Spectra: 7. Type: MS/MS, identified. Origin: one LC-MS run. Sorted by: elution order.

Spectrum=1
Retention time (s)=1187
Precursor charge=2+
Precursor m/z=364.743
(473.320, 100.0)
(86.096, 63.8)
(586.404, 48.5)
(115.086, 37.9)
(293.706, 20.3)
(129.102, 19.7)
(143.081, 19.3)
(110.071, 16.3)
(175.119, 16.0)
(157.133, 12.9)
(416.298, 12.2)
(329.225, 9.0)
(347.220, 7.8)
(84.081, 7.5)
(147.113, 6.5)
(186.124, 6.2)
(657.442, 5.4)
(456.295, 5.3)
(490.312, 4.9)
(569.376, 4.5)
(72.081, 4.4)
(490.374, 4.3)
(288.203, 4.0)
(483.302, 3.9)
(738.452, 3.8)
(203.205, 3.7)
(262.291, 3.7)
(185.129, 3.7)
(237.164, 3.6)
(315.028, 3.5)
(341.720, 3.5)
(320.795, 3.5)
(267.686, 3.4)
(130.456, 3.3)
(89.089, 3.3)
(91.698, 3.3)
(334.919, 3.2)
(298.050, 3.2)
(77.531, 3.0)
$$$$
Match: AALGKIR [firm, 99%]
Cleavages seen: 6 of 6 | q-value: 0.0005
Ion assignments:
175.119 → y1
288.203 → y2
416.298 → y3
473.320 → y4
237.164 → y4^2
586.404 → y5
293.706 → y5^2
657.442 → y6
329.225 → y6^2
143.081 → b2
456.295 → y4-NH3
569.376 → y5-NH3
115.086 → a2
157.133 → internal AL-CO
185.129 → internal AL
186.124 → internal GK
84.081 → immonium K-NH3
86.096 → immonium L/I

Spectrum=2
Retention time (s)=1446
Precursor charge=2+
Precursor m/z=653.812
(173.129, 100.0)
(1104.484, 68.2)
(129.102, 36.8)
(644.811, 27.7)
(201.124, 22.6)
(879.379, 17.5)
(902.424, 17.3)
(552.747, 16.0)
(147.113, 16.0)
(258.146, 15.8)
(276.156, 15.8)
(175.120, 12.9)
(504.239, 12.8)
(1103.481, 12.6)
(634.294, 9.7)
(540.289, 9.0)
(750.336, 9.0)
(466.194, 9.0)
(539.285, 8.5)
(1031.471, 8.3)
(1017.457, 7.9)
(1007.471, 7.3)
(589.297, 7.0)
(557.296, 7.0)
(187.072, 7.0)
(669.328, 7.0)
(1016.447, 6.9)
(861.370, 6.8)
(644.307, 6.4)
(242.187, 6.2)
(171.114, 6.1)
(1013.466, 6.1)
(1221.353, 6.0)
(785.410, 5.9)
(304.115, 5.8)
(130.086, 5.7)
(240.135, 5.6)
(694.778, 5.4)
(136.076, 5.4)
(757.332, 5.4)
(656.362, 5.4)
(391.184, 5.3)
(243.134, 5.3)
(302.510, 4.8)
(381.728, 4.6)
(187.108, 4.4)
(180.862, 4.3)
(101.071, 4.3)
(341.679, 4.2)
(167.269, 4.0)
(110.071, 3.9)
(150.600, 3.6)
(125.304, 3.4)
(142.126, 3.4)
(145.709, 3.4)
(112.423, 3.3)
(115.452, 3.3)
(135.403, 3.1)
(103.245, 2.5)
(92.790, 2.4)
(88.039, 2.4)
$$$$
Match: EGLKEVEMDEK [firm, 99%]
Cleavages seen: 10 of 10 | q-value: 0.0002
Ion assignments:
147.113 → y1
276.156 → y2
391.184 → y3
750.336 → y6
879.379 → y7
1007.471 → y8
504.239 → y8^2
589.297 → y10^2
187.072 → b2
557.296 → b5
656.362 → b6
785.410 → b7
1031.471 → b9
129.102 → y1-H2O
130.086 → y1-NH3
258.146 → y2-H2O
861.370 → y7-H2O
539.285 → b5-H2O
1013.466 → b9-H2O
644.811 → prec-H2O^2
88.039 → immonium D

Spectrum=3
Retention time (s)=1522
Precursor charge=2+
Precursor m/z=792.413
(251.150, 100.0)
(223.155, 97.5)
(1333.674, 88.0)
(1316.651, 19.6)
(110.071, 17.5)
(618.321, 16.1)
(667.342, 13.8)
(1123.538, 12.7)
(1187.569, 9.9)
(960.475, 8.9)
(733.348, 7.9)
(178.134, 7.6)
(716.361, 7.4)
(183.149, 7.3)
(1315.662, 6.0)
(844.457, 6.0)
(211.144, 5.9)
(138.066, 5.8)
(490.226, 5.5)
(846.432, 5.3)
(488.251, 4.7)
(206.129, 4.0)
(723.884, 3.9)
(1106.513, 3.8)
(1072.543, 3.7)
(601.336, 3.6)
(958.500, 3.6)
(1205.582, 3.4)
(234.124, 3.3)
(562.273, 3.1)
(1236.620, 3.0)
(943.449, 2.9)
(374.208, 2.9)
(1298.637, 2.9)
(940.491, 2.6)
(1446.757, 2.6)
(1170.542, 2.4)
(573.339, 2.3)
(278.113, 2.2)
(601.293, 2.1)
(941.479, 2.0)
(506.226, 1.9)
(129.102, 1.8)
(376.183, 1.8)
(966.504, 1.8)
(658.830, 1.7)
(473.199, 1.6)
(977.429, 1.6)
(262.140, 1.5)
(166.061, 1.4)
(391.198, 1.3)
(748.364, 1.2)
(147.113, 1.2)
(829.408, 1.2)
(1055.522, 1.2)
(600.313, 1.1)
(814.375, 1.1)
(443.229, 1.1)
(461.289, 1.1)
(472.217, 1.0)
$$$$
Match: HLPIYNLDKNNDK [firm, 99%]
Cleavages seen: 12 of 12 | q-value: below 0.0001
Ion assignments:
147.113 → y1
262.140 → y2
376.183 → y3
490.226 → y4
618.321 → y5
733.348 → y6
846.432 → y7
960.475 → y8
1123.538 → y9
562.273 → y9^2
1236.620 → y10
1333.674 → y11
667.342 → y11^2
1446.757 → y12
723.884 → y12^2
251.150 → b2
461.289 → b4
966.504 → b8
129.102 → y1-H2O
472.217 → y4-H2O
473.199 → y4-NH3
600.313 → y5-H2O
601.293 → y5-NH3
829.408 → y7-NH3
943.449 → y8-NH3
1106.513 → y9-NH3
1315.662 → y11-H2O
1316.651 → y11-NH3
658.830 → y11-NH3^2
223.155 → a2
183.149 → internal LP-CO
211.144 → internal LP
278.113 → internal YN
374.208 → internal PIY
391.198 → internal IYN
488.251 → internal PIYN
506.226 → internal YNLD
601.336 → internal PIYNL
716.361 → internal PIYNLD
110.071 → immonium H

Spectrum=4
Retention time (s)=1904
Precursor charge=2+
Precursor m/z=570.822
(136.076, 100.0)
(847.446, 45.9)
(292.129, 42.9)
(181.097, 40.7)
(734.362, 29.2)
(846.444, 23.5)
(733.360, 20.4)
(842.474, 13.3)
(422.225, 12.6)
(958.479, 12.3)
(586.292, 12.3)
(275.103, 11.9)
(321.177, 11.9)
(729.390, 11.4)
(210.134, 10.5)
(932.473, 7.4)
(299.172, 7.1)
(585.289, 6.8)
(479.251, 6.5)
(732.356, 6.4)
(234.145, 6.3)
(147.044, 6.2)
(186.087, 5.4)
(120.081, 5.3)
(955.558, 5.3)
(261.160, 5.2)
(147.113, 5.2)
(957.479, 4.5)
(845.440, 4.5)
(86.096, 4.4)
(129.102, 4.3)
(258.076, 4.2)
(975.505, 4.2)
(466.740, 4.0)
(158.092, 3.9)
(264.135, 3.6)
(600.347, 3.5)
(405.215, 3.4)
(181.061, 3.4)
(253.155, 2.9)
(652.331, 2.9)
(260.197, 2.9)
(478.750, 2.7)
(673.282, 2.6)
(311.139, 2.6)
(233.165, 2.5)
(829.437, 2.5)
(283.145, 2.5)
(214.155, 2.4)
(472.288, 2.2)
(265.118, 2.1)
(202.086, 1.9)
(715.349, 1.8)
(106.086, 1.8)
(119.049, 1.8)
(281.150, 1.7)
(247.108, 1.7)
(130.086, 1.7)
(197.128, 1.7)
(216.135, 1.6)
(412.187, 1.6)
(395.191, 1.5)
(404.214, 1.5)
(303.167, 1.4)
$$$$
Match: NALIEQSPLR [good, 90%]
Cleavages seen: 5 of 9 | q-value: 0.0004
Ion assignments:
472.288 → y4
600.347 → y5
729.390 → y6
842.474 → y7
955.558 → y8
186.087 → b2
299.172 → b3
652.331 → b6-NH3
158.092 → a2
86.096 → immonium L/I

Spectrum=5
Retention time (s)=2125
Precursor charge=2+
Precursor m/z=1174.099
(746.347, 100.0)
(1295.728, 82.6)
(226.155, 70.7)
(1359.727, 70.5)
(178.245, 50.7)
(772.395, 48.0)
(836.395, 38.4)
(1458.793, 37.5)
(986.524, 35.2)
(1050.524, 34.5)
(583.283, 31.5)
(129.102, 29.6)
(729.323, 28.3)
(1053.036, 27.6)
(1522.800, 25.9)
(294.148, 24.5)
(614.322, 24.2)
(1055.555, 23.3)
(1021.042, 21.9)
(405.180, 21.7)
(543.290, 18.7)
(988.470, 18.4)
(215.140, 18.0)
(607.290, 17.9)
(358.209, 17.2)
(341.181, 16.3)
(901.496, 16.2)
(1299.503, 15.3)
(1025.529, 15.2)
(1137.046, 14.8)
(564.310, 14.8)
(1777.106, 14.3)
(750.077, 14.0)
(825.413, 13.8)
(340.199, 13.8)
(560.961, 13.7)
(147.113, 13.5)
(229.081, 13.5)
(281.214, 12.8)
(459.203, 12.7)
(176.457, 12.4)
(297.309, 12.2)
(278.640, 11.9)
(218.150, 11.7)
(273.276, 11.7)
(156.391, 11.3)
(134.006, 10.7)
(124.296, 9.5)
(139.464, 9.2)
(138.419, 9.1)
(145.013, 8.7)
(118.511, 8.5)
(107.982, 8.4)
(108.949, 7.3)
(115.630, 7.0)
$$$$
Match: ELPKNNEYPVITISAANAQM[+15.9949]K [good, 90%]
Cleavages seen: 8 of 20 | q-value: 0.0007
Ion assignments:
147.113 → y1
294.148 → y2
607.290 → y5
836.395 → y8
1050.524 → y10
1359.727 → y13
1522.800 → y14
1053.036 → y19^2
825.413 → b7
988.470 → b8
129.102 → y1-H2O
358.209 → y3-CH4SO
405.180 → y3-NH3
543.290 → y5-CH4SO
614.322 → y6-CH4SO
772.395 → y8-CH4SO
986.524 → y10-CH4SO
1295.728 → y13-CH4SO
1458.793 → y14-CH4SO
1021.042 → y19-CH4SO^2
564.310 → b5-H2O
215.140 → a2
340.199 → internal PKN
583.283 → internal PKNNE
746.347 → internal PKNNEY

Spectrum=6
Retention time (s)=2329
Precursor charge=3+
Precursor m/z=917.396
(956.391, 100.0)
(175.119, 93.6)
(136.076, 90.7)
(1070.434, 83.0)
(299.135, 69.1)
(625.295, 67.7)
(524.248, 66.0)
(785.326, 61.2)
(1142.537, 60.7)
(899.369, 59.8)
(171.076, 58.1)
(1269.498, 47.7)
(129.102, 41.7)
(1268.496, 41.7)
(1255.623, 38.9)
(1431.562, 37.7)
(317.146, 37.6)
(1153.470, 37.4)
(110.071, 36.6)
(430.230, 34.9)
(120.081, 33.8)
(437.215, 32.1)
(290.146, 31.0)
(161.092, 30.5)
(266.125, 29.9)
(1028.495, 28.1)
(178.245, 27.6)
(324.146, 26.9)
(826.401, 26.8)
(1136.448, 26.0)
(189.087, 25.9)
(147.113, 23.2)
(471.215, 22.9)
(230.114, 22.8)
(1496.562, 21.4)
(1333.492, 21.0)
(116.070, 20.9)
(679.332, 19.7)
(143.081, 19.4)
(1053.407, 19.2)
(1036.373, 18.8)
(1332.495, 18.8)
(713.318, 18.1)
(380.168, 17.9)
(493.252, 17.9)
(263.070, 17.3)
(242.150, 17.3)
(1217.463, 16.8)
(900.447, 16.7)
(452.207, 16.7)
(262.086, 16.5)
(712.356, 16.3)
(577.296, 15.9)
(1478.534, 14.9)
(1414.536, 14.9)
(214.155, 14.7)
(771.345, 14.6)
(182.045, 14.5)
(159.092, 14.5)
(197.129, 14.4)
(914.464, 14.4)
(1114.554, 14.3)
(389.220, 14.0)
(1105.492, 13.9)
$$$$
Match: STQLFWHQNIYDM[+15.9949]NGNC[+57.0215]TSFDR [firm, 99%]
Cleavages seen: 18 of 21 | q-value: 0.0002
Ion assignments:
175.119 → y1
290.146 → y2
437.215 → y3
524.248 → y4
625.295 → y5
785.326 → y6
899.369 → y7
956.391 → y8
1070.434 → y9
1217.463 → y10
1332.495 → y11
189.087 → b2
317.146 → b3
430.230 → b4
577.296 → b5
1028.495 → b8
1142.537 → b9
1255.623 → b10
1053.407 → y9-NH3
1153.470 → y10-CH4SO
1268.496 → y11-CH4SO
1431.562 → y12-CH4SO
1478.534 → y12-NH3
171.076 → b2-H2O
299.135 → b3-H2O
161.092 → a2
214.155 → internal QL-CO
230.114 → internal TQ
242.150 → internal QL
262.086 → internal M[+15.9949]N
263.070 → internal DM[+15.9949]
266.125 → internal HQ
324.146 → internal WH
380.168 → internal HQN
389.220 → internal QLF
452.207 → internal WHQ
471.215 → internal FWH
493.252 → internal HQNI
110.071 → immonium H
120.081 → immonium F
136.076 → immonium Y
159.092 → immonium W
1269.498 → y11-CH4SO isotope
1333.492 → y11 isotope

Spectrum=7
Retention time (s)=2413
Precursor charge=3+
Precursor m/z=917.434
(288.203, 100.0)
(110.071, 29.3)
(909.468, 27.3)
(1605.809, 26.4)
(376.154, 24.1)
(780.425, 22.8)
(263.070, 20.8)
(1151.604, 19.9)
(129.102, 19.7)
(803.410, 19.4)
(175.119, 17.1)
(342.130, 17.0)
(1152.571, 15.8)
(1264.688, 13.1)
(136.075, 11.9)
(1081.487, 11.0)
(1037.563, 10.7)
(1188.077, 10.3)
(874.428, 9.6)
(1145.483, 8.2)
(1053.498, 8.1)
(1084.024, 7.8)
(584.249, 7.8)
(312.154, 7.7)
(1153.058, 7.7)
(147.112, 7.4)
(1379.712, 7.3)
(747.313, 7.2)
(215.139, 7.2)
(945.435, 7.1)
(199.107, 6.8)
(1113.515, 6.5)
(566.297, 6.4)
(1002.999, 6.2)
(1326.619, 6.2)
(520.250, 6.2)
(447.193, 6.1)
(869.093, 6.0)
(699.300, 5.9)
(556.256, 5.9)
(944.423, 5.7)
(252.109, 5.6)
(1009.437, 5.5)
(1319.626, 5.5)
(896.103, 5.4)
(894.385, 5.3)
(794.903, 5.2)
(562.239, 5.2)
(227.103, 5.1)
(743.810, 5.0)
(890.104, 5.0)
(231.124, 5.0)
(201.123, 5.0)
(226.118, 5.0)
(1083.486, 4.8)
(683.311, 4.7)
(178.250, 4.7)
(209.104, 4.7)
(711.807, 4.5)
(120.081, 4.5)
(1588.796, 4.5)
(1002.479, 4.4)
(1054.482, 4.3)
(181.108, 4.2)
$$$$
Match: M[+15.9949]DIAHYFNHPEDLNKETLYDLR [firm, 99%]
Cleavages seen: 16 of 21 | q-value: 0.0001
Ion assignments:
175.119 → y1
288.203 → y2
566.297 → y4
780.425 → y6
909.468 → y7
1037.563 → y8
1151.604 → y9
1264.688 → y10
1379.712 → y11
1605.809 → y13
803.410 → y13^2
1084.024 → y17^2
1188.077 → y19^2
263.070 → b2
376.154 → b3
447.193 → b4
584.249 → b5
747.313 → b6
894.385 → b7
1145.483 → b9
743.810 → b12^2
1588.796 → y13-NH3
794.903 → y13-NH3^2
312.154 → b3-CH4SO
520.250 → b5-CH4SO
683.311 → b6-CH4SO
944.423 → b8-CH4SO
1081.487 → b9-CH4SO
556.256 → a5
896.103 → prec-CH4SO^3
181.108 → internal AH-CO
199.107 → internal PE-CO
209.104 → internal AH
215.139 → internal TL
227.103 → internal PE
252.109 → internal NH
342.130 → internal PED
562.239 → internal HYFN
110.071 → immonium H
120.081 → immonium F
136.075 → immonium Y

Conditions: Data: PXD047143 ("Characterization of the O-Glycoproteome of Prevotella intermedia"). The biological source of the sample is Prevotella intermedia ATCC 25611 = DSM 20706. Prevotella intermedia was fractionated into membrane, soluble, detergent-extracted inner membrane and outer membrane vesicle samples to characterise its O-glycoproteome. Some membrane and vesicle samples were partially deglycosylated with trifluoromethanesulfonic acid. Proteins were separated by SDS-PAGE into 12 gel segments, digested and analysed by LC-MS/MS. The sample was digested using trypsin. Instrument for these spectra: Orbitrap Fusion Lumos.